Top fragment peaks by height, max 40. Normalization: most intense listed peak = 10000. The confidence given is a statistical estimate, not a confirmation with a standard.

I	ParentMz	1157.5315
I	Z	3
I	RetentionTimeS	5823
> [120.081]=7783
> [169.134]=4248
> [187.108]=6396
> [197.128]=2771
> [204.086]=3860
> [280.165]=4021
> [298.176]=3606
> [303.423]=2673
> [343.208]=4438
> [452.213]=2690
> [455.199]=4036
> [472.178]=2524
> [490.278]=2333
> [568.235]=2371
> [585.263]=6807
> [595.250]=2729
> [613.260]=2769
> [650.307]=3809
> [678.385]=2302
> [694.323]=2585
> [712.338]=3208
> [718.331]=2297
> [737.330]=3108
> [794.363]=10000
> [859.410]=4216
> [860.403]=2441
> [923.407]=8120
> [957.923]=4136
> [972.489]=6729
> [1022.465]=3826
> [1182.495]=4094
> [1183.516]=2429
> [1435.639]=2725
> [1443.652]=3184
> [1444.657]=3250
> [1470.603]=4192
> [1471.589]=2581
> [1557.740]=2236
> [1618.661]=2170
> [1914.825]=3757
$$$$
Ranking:
  INDGGQPPMEGTVFLPVTFC[+57.0215]QC[+57.0215]VEGSC[+57.0215]FRPA	90%
Elemental formula: C150H228N40O47S4
Calculated mass: 3469.5563 Da
Precursor error: +4.7 ppm
Protein match: Cadherin-17 (Cdh17, Q9R100)
Organism: Mus musculus
Measured neutral mass: 3469.573 Da
Cleavage: one end was not made by the enzyme
Order taken from the database: I1-Q6, P7-F14, P16-F19, C20-Q21, P30-A31
Annotated peaks: 187.108 [y_2], 343.208 [y_3], 490.278 [y_4], 650.307 [y_5], 737.330 [y_6], 794.363 [y_7], 923.407 [y_8], 1022.465 [y_9], 1182.495 [y_10], 1470.603 [y_12], 1914.825 [y_16], 957.923 [y_16^2+], 585.263 [b_6], 1443.652 [b_14], 568.235 [b_6-17], 169.134 [internal PV-28], 197.128 [internal PV], 280.165 [internal PVT-18], 298.176 [internal PVT], 455.199 [internal PPME], 613.260 [internal PPMEGT], 120.081 [immonium F], 1444.657 [b_14 M+1]

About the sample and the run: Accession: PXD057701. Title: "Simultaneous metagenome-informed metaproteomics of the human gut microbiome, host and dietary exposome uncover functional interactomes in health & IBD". Organisms in this study: Homo sapiens and Mus musculus. The proteins had been digested by trypsin. How were the ions fragmented? By HCD.